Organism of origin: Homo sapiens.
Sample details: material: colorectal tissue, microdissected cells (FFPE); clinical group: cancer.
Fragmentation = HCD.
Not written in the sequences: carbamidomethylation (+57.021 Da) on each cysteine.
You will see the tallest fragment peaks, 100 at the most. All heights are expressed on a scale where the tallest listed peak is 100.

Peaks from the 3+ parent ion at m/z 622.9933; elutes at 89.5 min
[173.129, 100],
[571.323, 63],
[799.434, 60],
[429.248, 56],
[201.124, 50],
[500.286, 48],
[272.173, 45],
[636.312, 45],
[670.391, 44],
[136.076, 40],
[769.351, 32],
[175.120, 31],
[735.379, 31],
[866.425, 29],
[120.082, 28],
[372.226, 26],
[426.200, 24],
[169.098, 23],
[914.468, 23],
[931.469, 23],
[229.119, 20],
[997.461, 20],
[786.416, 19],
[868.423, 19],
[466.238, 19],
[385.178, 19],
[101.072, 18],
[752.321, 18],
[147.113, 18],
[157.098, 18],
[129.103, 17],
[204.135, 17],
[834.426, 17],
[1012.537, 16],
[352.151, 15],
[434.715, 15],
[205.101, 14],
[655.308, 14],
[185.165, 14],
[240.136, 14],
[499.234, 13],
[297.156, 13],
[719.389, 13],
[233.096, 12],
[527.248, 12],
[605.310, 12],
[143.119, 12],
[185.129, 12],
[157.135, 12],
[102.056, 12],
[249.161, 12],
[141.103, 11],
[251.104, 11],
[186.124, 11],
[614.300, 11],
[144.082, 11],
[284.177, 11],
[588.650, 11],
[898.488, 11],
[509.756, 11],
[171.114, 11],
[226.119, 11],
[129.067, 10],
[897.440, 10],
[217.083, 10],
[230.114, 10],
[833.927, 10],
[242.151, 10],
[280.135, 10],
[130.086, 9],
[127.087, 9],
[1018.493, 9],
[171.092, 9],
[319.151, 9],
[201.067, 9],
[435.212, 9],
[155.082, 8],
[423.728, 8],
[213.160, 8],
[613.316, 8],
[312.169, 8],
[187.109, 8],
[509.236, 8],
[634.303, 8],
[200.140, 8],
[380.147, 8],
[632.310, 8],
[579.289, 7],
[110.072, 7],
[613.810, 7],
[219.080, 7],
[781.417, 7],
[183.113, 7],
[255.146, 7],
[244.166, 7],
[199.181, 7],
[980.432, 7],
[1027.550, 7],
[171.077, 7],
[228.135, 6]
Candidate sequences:
- SIPAAGETQNVEVAAGPAGK | 99%
Monoisotopic mass: 1865.9483 Da
Error: +5.2 ppm
Bond coverage: 9 of 19
Protein match: Spliceosome associated factor 3, U4/U6 recycling protein (SART3, Q15020)
Position in protein: 650-669
Species: Homo sapiens
Residues whose order the peaks leave open: S1-I2, P3-V11, P17-A18
Matched peaks: 101.07 (Imm-Q) | 102.06 (Imm-E) | 129.10 (y1-H2O) | 130.09 (y1-NH3) | 147.11 (y1) | 173.13 (a2) | 183.11 (b2-H2O) | 186.12 (y2-H2O) | 187.11 (y2-NH3) | 201.12 (b2) | 204.14 (y2) | 226.12 (int. AGP) | 240.14 (int. PAA) | 242.15 (int. VAA) | 297.16 (int. PAAG) | 372.23 (y4) | 426.20 (int. PAAGE) | 429.25 (y5) | 500.29 (y6) | 527.25 (int. PAAGET) | 571.32 (y7) | 670.39 (y8) | 781.42 (y9-H2O) | 799.43 (y9) | 833.93 (y18²⁺) | 834.43 (y18²⁺ iso1)